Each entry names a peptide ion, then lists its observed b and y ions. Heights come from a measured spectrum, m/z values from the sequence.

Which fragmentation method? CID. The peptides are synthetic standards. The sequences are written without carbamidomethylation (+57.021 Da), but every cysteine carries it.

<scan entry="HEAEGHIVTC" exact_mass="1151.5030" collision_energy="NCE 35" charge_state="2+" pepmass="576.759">
<MZ>873.421 524.210 280.096 387.680 487.738 437.214 774.353 886.409 508.229 379.165 661.269 179.048 267.109 974.469 331.138 467.188 815.372 1015.451 338.146 686.329 315.157 492.249</MZ>
<i>100 96 82 42 42 38 34 30 25 20 17 15 14 13 11 10 7 6 4 4 3 1</i>
<assignment>"b8" "b5" "y2" "b7^2+" "b9^2+" "b8^2+" "b7" "y8" "y9^2+" "y3" "b6" "y1" "b2" "b9" "b6^2+" "b4" "y7" "y9" "b3" "y6" "y5^2+" "y4"</assignment>
</scan>

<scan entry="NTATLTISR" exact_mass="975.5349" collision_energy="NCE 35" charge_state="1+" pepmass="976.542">
<MZ>761.452 602.314 862.499 388.183 589.367 476.283 690.414 375.235 802.430 715.398 501.267 287.135</MZ>
<i>100 93 69 66 66 62 59 45 41 28 14 7</i>
<assignment>"y7" "b6" "y8" "b4" "y5" "y4" "y6" "y3" "b8" "b7" "b5" "b3"</assignment>
</scan>

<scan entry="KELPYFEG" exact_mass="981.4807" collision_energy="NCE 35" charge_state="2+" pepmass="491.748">
<MZ>454.232 371.229 612.266 778.413 631.345 389.710 205.082 352.150 468.282 515.214 725.350 258.145 907.456</MZ>
<i>100 56 49 29 18 12 9 9 5 3 3 2 2</i>
<assignment>"b7^2+" "b3" "y5" "b6" "b5" "b6^2+" "y2" "y3" "b4" "y4" "y6" "b2" "b7"</assignment>
</scan>

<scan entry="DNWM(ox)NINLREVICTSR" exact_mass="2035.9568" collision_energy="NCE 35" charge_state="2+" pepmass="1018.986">
<MZ>961.472 735.382 864.424 737.893 904.362 931.930 523.229 636.313 680.872 790.319 811.411 888.414 1302.590 1514.742</MZ>
<i>100 5 5 4 4 4 3 3 3 1 1 1 1 1</i>
<assignment>"y15^2+" "y6" "y7" "y12^2+" "b7" "b15^2+" "y4" "y5" "y11^2+" "b6" "y13^2+" "b14^2+" "b10" "b12"</assignment>
</scan>

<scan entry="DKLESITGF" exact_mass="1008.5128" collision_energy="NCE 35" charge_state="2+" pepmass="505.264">
<MZ>486.256 524.271 686.372 324.155 787.420 844.441 223.108 766.398 166.086 437.239 653.314 573.288 357.213 244.129 422.724 447.750 394.213</MZ>
<i>100 67 39 34 26 15 12 12 9 9 9 8 5 4 2 2 1</i>
<assignment>"b4" "y5" "b6" "y3" "b7" "b8" "y2" "y7" "y1" "y4" "y6" "b5" "b3" "b2" "b8^2+" "y8^2+" "b7^2+"</assignment>
</scan>

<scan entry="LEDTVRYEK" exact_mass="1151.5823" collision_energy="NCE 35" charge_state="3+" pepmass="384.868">
<MZ>455.735 520.256 243.134 398.222 358.161 147.113 503.746</MZ>
<i>100 65 21 8 3 2 2</i>
<assignment>"y7^2+" "y8^2+" "b2" "y6^2+" "b3" "y1" "b8^2+"</assignment>
</scan>

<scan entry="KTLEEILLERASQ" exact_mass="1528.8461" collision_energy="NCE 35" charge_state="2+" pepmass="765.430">
<MZ>816.457 703.373 590.289 929.541 1058.584 692.396 827.487 1300.711 714.403 1401.758 461.247 648.880 940.571 1187.627 1383.784 613.361 1069.614 601.319 701.383 1225.715 1296.752 472.277 343.234 230.150 234.108 305.146 650.859</MZ>
<i>100 82 59 56 53 52 38 37 35 35 33 33 33 30 25 24 23 12 11 10 9 7 3 2 2 2 1</i>
<assignment>"y7" "y6" "y5" "y8" "y9" "b12^2+" "b7" "y11" "b6" "y12" "y4" "b11^2+" "b8" "y10" "b12" "b10^2+" "b9" "b5" "y12^2+" "b10" "b11" "b4" "b3" "b2" "y2" "y3" "y11^2+"</assignment>
</scan>

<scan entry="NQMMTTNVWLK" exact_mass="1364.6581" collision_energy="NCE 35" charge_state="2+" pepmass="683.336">
<MZ>1123.564 992.523 861.483 374.149 446.276 243.109 760.435 920.396 659.388 505.190 1219.560 545.345 606.237 1106.476 260.197 626.315 821.328 707.285 562.286</MZ>
<i>100 77 65 37 34 30 24 20 17 15 15 11 10 10 6 6 5 4 3</i>
<assignment>"y9" "y8" "y7" "b3" "y3" "b2" "y6" "b8" "y5" "b4" "b10" "y4" "b5" "b9" "y2" "y10^2+" "b7" "b6" "y9^2+"</assignment>
</scan>

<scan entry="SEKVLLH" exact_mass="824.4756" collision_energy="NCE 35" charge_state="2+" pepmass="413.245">
<MZ>156.077 670.413 609.408 305.208 481.313 382.245 217.082 444.245 269.161 557.329 369.729 345.177 335.710 738.451</MZ>
<i>100 63 62 53 51 37 22 19 18 14 9 8 1 1</i>
<assignment>"y1" "b6" "y5" "y5^2+" "y4" "y3" "b2" "b4" "y2" "b5" "y6^2+" "b3" "b6^2+" "y6"</assignment>
</scan>

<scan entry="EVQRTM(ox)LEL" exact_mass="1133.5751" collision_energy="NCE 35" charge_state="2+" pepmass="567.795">
<MZ>502.247 503.273 874.445 906.471 761.361 778.413 261.145 374.229 437.726 453.739 513.278 521.264 622.312 1003.488 389.710 614.326 229.118 357.177 381.184</MZ>
<i>100 25 24 15 14 14 11 10 10 6 6 6 6 6 4 4 3 3 1</i>
<assignment>"b8^2+" "y8^2+" "b7" "y7" "b6" "y6" "y2" "y3" "b7^2+" "y7^2+" "b4" "y4" "y5" "b8" "y6^2+" "b5" "b2" "b3" "b6^2+"</assignment>
</scan>

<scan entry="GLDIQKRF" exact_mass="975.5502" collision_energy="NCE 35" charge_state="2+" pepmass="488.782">
<MZ>406.243 403.730 578.341 811.478 346.216 286.140 806.452 450.282 691.425 166.086 322.187 171.113 399.224 460.272 328.192 527.282 289.674 655.377</MZ>
<i>100 77 55 50 38 33 33 32 24 23 22 13 10 10 4 4 2 1</i>
<assignment>"b7^2+" "y6^2+" "y4" "b7" "y5^2+" "b3" "y6" "y3" "y5" "y1" "y2" "b2" "b4" "y7^2+" "b6^2+" "b5" "y4^2+" "b6"</assignment>
</scan>

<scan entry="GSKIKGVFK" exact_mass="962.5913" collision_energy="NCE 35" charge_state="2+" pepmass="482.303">
<MZ>691.450 450.271 410.276 578.366 386.240 817.493 294.181 670.425 453.792 514.335 273.156 147.113 393.250 409.250 819.545 335.716 145.061 571.356 225.639 257.671 346.229</MZ>
<i>100 90 82 82 63 55 32 29 26 16 13 12 9 9 7 6 5 4 2 2 2</i>
<assignment>"y6" "y4" "y7^2+" "y5" "b4" "b8" "y2" "b7" "y8^2+" "b5" "b3" "y1" "y3" "b8^2+" "y7" "b7^2+" "b2" "b6" "y4^2+" "b5^2+" "y6^2+"</assignment>
</scan>